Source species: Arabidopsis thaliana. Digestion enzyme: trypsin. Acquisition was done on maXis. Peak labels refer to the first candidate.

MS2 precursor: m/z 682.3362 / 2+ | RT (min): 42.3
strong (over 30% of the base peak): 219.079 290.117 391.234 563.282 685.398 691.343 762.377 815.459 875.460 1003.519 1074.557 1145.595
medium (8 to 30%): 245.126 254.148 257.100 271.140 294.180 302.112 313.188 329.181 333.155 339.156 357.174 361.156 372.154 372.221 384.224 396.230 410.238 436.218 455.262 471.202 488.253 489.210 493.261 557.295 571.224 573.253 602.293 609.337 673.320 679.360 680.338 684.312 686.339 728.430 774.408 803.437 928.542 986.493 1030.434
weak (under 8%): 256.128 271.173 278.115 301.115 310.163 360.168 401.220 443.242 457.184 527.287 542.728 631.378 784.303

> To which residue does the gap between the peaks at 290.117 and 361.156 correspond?
For a gap of 71.039, the match is alanine (A), with residue mass 71.037.

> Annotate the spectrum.
y7	762.377
y3	391.234
y8	875.460
b3	290.117
y11	1145.595
y10	1074.557
y9	1003.519
y6	691.343
y5	563.282
b2	219.079
y9-17	986.493
b4	361.156
int AAQ	271.140
b5-18	471.202
y9-18^2	493.261
y2	294.180
b6	602.293
int AAQL	384.224
b5	489.210
int AQL	313.188
int PF	245.126
y4-18	488.253
int QGD	301.115

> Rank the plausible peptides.
* SMAAQLAQGDPFK, probability 0.99

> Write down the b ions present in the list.
b2, b3, b4, b5 and b6.